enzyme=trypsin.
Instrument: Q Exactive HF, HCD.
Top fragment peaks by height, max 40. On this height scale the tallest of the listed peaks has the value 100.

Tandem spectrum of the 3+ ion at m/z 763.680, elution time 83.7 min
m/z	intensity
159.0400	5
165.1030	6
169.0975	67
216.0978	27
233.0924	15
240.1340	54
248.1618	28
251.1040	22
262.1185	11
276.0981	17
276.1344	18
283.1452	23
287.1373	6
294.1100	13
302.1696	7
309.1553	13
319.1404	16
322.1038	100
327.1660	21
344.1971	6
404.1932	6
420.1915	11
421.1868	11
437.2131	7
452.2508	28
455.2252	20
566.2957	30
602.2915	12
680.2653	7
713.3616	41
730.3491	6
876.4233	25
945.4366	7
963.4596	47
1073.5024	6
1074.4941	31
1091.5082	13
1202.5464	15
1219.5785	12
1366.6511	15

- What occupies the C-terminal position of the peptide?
  Lysine (K)

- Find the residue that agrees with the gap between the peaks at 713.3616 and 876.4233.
  The match is tyrosine (Y): gap 163.0617, residue mass 163.0633.

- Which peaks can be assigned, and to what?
  * 248.16 = y2 +TK
* 452.25 = y4 +GF
* 566.30 = y5 +N
* 713.36 = y6 +F
* 876.42 = y7 +Y
* 963.46 = y8 +S
* 1091.51 = y9 +Q
* 1219.58 = y10 +Q
* 1366.65 = y11 +F
* 159.04 = b1 +[Carbamyl]-D
* 322.10 = b2 +Y
* 945.44 = y8-H2O
* 1073.50 = y9-H2O
* 1074.49 = y9-NH3
* 1202.55 = y10-NH3
* 294.11 = a2
* 169.10 = int(PA)
* 216.10 = int(SQ)
* 233.09 = int(SY-H2O)
* 240.13 = int(PAA)
* 251.10 = int(SY)
* 262.12 = int(FN)
* 276.13 = int(QF)
* 287.14 = int(ASQ)
* 319.14 = int(FNG)
* 327.17 = int(PAAS)
* 404.19 = int(QFQ)
* 420.19 = int(NGFT)
* 455.23 = int(PAASQ)
* 602.29 = int(PAASQF)

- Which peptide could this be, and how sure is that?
  [Carbamyl]-DYFPAASQFQQSYFNGFTK, probability 0.85

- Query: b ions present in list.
  b1 and b2.

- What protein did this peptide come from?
  Vicilin-like seed storage protein At3g22640 (PAP85, Q9LUJ7), residues 190 to 208 (not unique: other genes encoding it, 2).